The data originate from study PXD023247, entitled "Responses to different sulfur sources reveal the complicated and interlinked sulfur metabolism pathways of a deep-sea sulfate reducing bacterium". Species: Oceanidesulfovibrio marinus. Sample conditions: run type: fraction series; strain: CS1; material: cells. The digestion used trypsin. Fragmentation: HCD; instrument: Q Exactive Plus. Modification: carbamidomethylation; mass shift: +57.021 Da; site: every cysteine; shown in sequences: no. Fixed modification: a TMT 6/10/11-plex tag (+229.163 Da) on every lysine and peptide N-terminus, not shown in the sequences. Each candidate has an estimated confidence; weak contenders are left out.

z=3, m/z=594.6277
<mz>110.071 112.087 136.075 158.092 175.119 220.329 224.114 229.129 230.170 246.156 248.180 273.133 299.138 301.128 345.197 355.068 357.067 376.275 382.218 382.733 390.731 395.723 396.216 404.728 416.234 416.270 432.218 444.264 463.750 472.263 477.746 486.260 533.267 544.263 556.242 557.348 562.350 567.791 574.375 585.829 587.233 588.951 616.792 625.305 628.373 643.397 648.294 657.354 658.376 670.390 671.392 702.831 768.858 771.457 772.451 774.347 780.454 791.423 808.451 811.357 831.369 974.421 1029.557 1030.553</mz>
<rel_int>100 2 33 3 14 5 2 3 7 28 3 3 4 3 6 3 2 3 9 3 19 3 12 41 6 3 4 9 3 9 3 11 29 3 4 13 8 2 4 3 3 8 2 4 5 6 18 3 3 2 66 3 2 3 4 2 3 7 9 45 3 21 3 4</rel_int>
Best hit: DVLNHYYDTGEAR, 99%
Monoisotopic mass: 1780.8583 Da | Bonds covered: 11 of 12 | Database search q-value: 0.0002 | Species: Oceanidesulfovibrio marinus | Neutral mass: 1780.861 Da
Labelled peaks:
mz,ion
110.071,immonium H
112.087,immonium R-NH3
136.075,immonium Y
158.092,y1-NH3
175.119,y1
229.129,y2-NH3
230.170,intact tag
246.156,y2
273.133,int HY-CO
301.128,int HY
345.197,b1
395.723,b5-H2O^2
396.216,b5-NH3^2
404.728,b5^2
416.270,a2
432.218,y4
444.264,b2
477.746,b6-NH3^2
486.260,b6^2
533.267,y5
556.242,y9^2
557.348,b3
567.791,b7^2
588.951,precursor-NH3^3
616.792,b8-NH3^2
625.305,b8^2
643.397,a4
648.294,y6
671.392,b4
768.858,b11^2
780.454,a5
791.423,b5-NH3
808.451,b5
811.357,y7
974.421,y8